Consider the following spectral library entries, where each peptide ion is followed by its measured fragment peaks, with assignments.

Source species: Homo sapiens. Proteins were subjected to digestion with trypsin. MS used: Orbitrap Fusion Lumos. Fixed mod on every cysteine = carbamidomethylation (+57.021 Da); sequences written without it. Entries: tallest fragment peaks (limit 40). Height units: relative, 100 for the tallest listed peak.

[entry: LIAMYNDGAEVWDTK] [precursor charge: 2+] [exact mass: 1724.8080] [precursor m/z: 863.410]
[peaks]
199.180   100 a2
298.212   67 b3
227.175   66 b2
343.161   50
248.160   48 y2
549.267   47 y4
1297.563   47 y11
905.435   37 y8
1134.499   36 y10
230.076   31 ND internal
1499.649   29 y13
991.626   26
648.336   24 y5
1398.668   23
1020.465   23 y9
823.391   20
363.188   20 y3
147.112   20 y1
178.220   20
209.103   19
159.092   18 imm. W
1428.615   18 y12
1050.541   17
1500.632   17
1328.658   16
777.373   16 y6
1236.609   14
532.322   14
1121.531   14
1203.689   14
579.323   14
1329.690   13
203.084   12 AM internal
278.112   12 YN internal
876.427   12
678.347   12
310.211   12
631.390   11
1383.786   11
251.152   11
Confidence: confident, 99%

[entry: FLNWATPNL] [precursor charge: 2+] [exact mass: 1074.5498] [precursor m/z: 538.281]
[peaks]
343.197   100 y3
235.144   68
136.075   63
212.102   52 PN internal
444.245   52 y4
120.080   49 imm. F
233.165   48 a2
326.171   41 y3-NH3
372.167   38 NWA internal
375.204   34 b3
812.464   31
699.412   31
263.141   26
742.865   24
213.086   23
301.060   22
261.157   22 b2
129.102   15
113.975   14
Confidence: confident, 99%